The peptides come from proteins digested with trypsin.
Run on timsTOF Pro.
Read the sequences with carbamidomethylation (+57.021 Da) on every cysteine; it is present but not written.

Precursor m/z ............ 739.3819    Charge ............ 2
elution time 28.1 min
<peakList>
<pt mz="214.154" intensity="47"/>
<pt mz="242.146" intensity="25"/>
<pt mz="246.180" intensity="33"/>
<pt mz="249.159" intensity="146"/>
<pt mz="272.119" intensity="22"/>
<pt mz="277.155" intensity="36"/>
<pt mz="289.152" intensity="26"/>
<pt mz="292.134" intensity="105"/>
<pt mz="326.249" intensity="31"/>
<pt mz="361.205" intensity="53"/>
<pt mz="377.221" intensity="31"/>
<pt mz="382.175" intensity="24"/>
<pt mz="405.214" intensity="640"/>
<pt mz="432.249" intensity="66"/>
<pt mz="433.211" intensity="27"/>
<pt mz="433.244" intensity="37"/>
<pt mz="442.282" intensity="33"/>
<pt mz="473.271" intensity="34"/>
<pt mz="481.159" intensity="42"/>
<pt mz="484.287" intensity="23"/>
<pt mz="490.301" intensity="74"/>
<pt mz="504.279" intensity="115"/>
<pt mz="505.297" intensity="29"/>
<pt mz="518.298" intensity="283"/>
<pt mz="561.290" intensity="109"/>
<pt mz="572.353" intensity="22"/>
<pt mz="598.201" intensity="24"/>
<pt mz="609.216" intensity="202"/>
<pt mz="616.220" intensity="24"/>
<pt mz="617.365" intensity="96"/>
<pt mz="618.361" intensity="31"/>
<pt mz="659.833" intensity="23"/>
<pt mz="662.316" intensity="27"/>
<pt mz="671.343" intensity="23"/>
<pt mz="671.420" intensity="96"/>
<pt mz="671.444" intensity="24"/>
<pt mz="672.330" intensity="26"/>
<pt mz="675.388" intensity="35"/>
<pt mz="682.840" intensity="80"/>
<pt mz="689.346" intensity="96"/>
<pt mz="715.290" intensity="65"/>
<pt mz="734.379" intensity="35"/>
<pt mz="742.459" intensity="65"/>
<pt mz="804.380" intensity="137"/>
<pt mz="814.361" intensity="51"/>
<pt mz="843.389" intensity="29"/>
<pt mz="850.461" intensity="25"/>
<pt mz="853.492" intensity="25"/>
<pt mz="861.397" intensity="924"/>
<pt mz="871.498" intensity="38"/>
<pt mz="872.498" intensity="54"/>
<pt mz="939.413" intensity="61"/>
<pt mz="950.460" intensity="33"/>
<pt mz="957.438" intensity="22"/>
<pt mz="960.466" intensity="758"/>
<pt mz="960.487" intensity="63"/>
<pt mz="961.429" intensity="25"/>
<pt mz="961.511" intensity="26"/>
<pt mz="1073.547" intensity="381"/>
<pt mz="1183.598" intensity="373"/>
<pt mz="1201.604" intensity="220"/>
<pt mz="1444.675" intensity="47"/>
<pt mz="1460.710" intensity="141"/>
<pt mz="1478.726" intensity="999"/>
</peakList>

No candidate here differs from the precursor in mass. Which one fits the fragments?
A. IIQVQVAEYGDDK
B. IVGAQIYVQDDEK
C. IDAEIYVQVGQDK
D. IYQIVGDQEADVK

IYQIVGDQEADVK, option D. Totals of matched b and y ions: 1 for A, 1 for B, 1 for C and 15 for D.

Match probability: 0.99
Peaks accounted for: 861.397 is y8, 960.466 is y9, 405.214 is b3, 1073.547 is y10, 1183.598 is y11-H2O, 518.298 is b4, 1201.604 is y11, 249.159 is a2, 804.380 is y7, 504.279 is internal YQIV, 561.290 is y5, 689.346 is y6, 617.365 is b5, 682.840 is y12²⁺, 490.301 is a4, 432.249 is y4, 361.205 is y3, 277.155 is b2, 246.180 is y2, 377.221 is a3, 843.389 is y8-H2O, 672.330 is y6-NH3, 671.343 is y6-H2O